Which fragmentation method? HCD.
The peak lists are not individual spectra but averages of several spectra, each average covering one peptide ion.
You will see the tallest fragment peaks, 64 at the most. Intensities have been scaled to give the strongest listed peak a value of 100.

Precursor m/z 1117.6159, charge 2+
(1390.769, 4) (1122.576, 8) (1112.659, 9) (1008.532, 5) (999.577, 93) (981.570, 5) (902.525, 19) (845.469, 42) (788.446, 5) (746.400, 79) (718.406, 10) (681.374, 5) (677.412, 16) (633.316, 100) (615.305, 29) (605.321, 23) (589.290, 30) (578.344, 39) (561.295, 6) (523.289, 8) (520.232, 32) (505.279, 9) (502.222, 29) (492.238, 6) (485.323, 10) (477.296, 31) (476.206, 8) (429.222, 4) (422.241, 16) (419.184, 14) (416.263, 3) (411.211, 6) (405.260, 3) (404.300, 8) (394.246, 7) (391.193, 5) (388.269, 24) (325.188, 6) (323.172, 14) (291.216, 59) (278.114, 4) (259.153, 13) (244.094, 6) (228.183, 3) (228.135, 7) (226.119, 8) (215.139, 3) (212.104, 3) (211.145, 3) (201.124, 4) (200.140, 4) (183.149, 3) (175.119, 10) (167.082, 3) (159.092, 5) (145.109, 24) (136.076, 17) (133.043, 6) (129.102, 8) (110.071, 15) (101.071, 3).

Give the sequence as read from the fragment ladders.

Precursor m/z 1117.6159 at 2+ works out to 2233.217 Da neutral mass.

y-ion ladder, read starting at the C-terminus, from H2O plus a proton (19.018):
y1 291.216: +272.198 = K(+144.10)
y2 477.296: +186.080 = W
y3 578.344: +101.048 = T
y4 677.412: +99.068 = V
y6 902.525: +225.113 = maybe P + Q; order not shown
y7 999.577: +97.052 = P
y8 1112.659: +113.082 = L/I
MH+ minus the last y ion: 1121.57 = a gap (residues unknown)

b series (read from the N-terminus; start 1.007, a proton):
b1 259.153: +258.146 = N with the terminal +144.10
b? 419.184: +160.031 = maybe C + G; order not shown
b? 520.232: +101.048 = T
b? 633.316: +113.084 = L/I
b? 746.400: +113.084 = L/I
b? 845.469: +99.069 = V
b? 1008.532: +163.063 = Y
b? 1122.576: +114.044 = N

From these steps alone: (+144.10)-N{160.031}TLLVYNLP{225.113}VTWK(+144.10). Any L could be I.

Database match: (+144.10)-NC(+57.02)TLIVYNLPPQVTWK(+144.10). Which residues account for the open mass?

C(+57.02) weighs 160.031, for the gap of 160.031.
PQ weighs 225.111, for the gap of 225.113.
Peptide mass: 2233.217 Da (calculated).

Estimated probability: 99%
Fragment annotation: {"291.216": "y1", "477.296": "y2", "578.344": "y3", "677.412": "y4", "902.525": "y6", "999.577": "y7", "1112.659": "y8", "259.153": "b1", "419.184": "b2", "520.232": "b3", "633.316": "b4", "746.400": "b5", "845.469": "b6", "1008.532": "b7", "1122.576": "b8", "788.446": "y5-NH3", "981.570": "y7-H2O", "502.222": "b3-H2O", "615.305": "b4-H2O", "391.193": "a2", "492.238": "a3", "605.321": "a4", "718.406": "a5", "183.149": "int. LP-CO", "200.140": "int. NL-CO", "201.124": "int. VT", "211.145": "int. LP", "215.139": "int. TL", "226.119": "int. PQ", "228.135": "int. NL", "278.114": "int. YN", "323.172": "int. PPQ", "325.188": "int. NLP", "422.241": "int. NLPP", "523.289": "int. PPQVT", "101.071": "imm. Q", "133.043": "imm. C(cam)", "136.076": "imm. Y", "159.092": "imm. W", "145.109": "cleaved tag"}